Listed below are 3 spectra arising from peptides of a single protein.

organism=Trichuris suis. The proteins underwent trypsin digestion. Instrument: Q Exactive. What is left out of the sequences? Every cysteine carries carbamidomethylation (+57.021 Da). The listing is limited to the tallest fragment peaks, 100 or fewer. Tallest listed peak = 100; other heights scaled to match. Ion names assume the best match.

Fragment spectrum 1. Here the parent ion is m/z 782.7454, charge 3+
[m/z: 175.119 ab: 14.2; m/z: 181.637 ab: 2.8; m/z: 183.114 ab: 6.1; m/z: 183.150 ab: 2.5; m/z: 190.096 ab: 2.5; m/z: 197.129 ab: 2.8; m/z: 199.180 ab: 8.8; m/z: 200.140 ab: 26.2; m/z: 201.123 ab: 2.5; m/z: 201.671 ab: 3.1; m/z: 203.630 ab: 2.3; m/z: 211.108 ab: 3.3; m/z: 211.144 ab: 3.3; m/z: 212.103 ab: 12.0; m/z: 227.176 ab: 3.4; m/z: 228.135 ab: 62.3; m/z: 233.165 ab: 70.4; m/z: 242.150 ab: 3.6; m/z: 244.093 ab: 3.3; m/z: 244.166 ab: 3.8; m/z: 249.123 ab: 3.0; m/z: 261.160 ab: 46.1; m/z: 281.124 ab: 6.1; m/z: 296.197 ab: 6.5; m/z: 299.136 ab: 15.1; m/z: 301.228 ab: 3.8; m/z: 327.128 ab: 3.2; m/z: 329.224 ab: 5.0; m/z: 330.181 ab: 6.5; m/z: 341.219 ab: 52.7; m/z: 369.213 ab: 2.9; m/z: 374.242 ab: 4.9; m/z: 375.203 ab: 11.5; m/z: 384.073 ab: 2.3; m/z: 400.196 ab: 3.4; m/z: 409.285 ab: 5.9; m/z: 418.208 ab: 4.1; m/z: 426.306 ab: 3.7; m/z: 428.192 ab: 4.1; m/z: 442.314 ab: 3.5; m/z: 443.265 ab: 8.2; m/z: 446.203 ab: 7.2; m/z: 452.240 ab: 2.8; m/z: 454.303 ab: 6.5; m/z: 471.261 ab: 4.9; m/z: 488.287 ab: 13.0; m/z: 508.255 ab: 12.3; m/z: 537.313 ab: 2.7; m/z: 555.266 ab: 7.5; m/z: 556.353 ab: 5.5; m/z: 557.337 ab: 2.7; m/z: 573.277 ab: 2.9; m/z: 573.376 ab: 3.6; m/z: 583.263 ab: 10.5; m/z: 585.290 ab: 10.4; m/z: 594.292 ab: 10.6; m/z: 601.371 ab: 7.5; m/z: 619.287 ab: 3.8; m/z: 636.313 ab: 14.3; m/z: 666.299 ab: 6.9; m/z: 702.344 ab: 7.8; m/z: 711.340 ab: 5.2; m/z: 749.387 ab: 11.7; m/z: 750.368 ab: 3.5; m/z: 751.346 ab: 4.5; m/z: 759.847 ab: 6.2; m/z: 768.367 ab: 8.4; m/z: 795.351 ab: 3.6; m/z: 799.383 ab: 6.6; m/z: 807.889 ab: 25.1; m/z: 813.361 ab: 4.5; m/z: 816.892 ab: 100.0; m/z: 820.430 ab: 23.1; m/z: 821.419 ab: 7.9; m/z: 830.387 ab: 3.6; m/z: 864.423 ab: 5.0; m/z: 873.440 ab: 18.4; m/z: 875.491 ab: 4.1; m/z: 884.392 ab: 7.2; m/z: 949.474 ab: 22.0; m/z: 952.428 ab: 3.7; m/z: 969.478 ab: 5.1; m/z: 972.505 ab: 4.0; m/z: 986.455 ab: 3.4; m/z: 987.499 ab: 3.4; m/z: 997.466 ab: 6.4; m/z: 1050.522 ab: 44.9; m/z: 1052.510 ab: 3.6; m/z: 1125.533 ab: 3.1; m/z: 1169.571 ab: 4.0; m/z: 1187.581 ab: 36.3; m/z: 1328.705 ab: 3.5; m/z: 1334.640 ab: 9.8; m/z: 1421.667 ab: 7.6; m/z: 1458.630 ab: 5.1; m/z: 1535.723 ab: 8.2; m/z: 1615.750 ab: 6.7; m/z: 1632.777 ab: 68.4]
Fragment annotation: y14(2+) at 816.892; a2 at 233.165; y14 at 1632.777; int. IN at 228.135; int. LIN at 341.219; b2 at 261.160; y9 at 1050.522; y10 at 1187.581; int. IN-28 at 200.140; y14-18(2+) at 807.889; y7 at 820.430; y8 at 949.474; y15(2+) at 873.440; int. PNS at 299.136; y5 at 636.313; y1 at 175.119; b4 at 488.287; y4 at 508.255; int. PN at 212.103; y6 at 749.387; y6(2+) at 375.203; y10(2+) at 594.292; int. PNSFH at 583.263; y10-18(2+) at 585.290; y11 at 1334.640; int. LI-28 at 199.180; y13(2+) at 768.367; y13 at 1535.723; y12-18(2+) at 702.344; y12 at 1421.667; b5 at 601.371; int. PNSF at 446.203; y14-17 at 1615.750; int. LINL at 454.303; y13-17(2+) at 759.847; int. PNS-18 at 281.124; y12(2+) at 711.340; y15-18(2+) at 864.423; b4-17 at 471.261; b3 at 374.242; y10-18 at 1169.571; y5-17 at 619.287; a5 at 573.376; int. IQ at 242.150; int. LI at 227.176; int. IP at 211.144; int. IP-28 at 183.150
Call: FLINLIPNSFHTEAIQGFER
Estimated probability: 99%

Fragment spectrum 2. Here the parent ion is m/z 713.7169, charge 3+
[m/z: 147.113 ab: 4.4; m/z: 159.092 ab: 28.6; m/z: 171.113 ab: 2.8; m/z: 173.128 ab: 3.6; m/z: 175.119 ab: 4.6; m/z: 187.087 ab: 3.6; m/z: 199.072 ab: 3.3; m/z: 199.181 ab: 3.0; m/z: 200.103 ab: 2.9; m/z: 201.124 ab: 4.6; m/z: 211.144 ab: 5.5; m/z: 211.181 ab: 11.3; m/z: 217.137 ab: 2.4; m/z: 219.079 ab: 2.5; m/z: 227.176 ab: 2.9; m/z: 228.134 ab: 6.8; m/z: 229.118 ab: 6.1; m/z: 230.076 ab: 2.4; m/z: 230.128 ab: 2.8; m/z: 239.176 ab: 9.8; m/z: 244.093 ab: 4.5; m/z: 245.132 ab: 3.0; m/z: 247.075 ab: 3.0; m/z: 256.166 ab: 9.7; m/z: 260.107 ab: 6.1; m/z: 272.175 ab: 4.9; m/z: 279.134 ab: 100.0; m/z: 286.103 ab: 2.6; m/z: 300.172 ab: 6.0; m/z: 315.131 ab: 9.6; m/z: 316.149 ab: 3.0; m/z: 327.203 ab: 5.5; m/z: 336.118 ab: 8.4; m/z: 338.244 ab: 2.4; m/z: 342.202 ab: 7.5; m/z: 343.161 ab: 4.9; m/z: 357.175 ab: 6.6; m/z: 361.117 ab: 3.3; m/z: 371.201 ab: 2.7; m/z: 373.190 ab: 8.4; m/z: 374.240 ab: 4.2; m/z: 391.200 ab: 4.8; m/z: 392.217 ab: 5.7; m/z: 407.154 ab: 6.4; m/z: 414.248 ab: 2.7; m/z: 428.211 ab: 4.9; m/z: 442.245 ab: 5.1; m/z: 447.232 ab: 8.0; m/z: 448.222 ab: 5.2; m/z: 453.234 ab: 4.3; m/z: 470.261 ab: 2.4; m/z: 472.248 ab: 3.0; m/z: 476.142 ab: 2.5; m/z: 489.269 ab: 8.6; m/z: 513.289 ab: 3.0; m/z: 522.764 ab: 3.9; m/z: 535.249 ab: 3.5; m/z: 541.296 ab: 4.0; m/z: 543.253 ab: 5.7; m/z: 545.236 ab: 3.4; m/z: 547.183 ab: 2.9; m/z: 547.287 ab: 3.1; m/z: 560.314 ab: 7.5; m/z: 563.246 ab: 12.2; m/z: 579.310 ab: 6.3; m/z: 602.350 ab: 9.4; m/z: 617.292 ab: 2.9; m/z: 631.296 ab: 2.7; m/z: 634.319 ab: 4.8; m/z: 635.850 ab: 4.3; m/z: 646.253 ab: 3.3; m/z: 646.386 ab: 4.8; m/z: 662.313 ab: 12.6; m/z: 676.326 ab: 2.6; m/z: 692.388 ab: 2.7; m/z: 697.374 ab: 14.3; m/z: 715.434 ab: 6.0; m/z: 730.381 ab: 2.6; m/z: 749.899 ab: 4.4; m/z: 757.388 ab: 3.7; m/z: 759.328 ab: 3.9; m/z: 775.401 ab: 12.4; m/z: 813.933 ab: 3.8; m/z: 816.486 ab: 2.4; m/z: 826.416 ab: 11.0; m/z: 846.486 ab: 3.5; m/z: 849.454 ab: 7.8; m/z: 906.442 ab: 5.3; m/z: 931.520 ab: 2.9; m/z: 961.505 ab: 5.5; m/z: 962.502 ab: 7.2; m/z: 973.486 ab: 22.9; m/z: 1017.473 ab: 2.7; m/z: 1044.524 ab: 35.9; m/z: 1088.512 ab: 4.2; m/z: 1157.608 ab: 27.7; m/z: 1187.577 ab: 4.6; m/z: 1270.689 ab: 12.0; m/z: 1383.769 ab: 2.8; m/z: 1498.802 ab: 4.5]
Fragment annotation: y9 at 1044.524; imm. W at 159.092; y10 at 1157.608; y8 at 973.486; y6 at 697.374; y11 at 1270.689; y7 at 826.416; b3 at 256.166; int. AQD at 315.131; y4 at 447.232; y15(2+) at 849.454; int. DLL at 342.202; y5 at 560.314; int. QDL at 357.175; y10(2+) at 579.310; b4 at 442.245; int. AQDL at 428.211; y1 at 175.119; y13 at 1498.802; y13(2+) at 749.899; y11(2+) at 635.850; y9(2+) at 522.764; y14(2+) at 813.933; b5 at 513.289; y12 at 1383.769; a4 at 414.248; y12(2+) at 692.388; int. QDLL at 470.261
Call: AALWAQDLLLAFEHLSNAR
Estimated probability: 99%

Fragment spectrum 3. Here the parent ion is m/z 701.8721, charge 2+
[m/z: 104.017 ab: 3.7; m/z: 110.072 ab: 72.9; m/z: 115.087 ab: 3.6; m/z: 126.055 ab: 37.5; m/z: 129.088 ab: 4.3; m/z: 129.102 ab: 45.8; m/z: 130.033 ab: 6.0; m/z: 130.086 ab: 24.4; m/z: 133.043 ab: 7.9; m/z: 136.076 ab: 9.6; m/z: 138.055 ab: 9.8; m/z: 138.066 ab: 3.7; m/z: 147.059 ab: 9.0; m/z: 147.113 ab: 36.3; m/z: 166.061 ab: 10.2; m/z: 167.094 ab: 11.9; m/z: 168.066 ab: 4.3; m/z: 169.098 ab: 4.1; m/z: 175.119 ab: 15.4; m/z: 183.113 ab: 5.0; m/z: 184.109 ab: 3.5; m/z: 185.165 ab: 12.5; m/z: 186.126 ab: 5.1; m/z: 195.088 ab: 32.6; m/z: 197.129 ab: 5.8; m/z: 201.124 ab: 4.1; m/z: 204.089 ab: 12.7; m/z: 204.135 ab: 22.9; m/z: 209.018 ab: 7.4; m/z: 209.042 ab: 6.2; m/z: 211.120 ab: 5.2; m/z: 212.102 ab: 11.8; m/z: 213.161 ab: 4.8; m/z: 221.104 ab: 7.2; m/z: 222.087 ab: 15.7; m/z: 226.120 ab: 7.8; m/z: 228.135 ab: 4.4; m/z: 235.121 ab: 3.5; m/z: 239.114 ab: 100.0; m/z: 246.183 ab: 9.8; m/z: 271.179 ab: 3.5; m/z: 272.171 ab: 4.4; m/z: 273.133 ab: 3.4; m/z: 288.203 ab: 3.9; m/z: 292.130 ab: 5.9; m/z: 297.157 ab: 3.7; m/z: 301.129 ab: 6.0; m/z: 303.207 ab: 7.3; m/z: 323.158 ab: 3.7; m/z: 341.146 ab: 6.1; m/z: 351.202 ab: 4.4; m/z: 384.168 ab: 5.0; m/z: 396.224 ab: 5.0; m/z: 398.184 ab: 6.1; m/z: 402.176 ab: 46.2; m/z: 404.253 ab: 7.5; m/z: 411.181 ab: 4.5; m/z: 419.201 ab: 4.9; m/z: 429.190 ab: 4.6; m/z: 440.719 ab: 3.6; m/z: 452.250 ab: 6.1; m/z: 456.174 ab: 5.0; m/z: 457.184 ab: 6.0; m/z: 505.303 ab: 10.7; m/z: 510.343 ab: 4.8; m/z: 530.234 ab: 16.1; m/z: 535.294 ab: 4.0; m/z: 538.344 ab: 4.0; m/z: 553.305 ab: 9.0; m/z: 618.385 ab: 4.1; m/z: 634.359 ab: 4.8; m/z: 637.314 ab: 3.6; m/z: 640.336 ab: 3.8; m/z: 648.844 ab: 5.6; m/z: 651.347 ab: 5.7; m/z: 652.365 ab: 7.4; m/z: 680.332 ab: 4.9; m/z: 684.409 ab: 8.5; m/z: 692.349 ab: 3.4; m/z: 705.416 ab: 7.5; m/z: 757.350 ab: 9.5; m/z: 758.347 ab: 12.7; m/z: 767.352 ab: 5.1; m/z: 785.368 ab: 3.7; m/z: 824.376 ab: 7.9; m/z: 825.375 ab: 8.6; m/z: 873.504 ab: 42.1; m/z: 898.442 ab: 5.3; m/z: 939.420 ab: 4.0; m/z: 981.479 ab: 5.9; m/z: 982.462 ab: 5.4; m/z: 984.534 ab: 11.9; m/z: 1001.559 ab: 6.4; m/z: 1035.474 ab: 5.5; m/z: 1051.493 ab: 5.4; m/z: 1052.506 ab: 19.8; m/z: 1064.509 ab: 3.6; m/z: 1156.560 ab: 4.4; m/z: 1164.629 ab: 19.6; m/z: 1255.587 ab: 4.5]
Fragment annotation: b2 at 239.114; imm. H at 110.072; b3 at 402.176; y1-18 at 129.102; y9 at 873.504; y1 at 147.113; y1-17 at 130.086; y2 at 204.135; y11 at 1164.629; b4 at 530.234; y10-17 at 984.534; y5 at 505.303; imm. Y at 136.076; int. QP at 226.120; y7 at 705.416; y4 at 404.253; y3 at 303.207; b2-18 at 221.104; y10 at 1001.559; int. HY at 301.129; int. YQ at 292.130; b9-18 at 981.479; y12(2+) at 651.347; b9-17 at 982.462; b8 at 898.442; a2 at 211.120; y2-18 at 186.126; b7-18 at 767.352; int. SL-18 at 183.113; b3-18 at 384.168; int. HYQ at 429.190; y6 at 618.385; int. SL at 201.124; int. PA at 169.098; int. QPA at 297.157; b7 at 785.368; b8-18(2+) at 440.719; int. HY-28 at 273.133
Call: THYQPASLTTVGK
Estimated probability: 99%

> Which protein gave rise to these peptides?
Adenylosuccinate lyase (M513_06804, A0A085NB57).

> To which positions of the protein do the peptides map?
THYQPASLTTVGK (179-191), AALWAQDLLLAFEHLSNAR (193-211), FLINLIPNSFHTEAIQGFER (336-355).

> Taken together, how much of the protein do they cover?
Coverage: 52 of 510 residues, 10%.